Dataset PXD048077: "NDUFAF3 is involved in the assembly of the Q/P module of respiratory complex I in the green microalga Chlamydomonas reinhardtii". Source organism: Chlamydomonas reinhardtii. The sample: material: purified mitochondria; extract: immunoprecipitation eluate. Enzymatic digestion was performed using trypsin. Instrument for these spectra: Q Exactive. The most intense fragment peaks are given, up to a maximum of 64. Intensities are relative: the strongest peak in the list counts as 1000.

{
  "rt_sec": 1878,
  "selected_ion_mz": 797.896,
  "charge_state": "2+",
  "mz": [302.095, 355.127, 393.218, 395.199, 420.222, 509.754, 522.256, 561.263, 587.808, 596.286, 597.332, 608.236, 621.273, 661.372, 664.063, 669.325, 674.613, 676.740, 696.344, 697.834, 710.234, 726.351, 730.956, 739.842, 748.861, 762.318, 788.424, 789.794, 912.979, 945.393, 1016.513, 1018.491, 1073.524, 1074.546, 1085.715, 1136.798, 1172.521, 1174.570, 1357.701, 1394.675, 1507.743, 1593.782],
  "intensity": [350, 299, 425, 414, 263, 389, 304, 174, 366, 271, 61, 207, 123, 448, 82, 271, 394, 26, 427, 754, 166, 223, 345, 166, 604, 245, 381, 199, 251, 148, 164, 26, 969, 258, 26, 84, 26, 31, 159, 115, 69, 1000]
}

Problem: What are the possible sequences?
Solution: VTGYTGPEELGAC[+57.0215]LK
P(correct): 99%

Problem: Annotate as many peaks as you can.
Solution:
y3	420.222
b5	522.256
b6-H2O	561.263
y6	661.372
y12++	669.325
y13++	697.834
y14-NH3++	739.842
y9	1016.513
y10	1073.524
y11	1174.570
y13	1394.675

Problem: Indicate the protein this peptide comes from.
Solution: malate dehydrogenase (MDH2, P93106), residues 89 to 103.

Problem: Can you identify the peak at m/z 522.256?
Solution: It is b5 at m/z 522.256: the first 5 residues (VTGYT), charge 1+.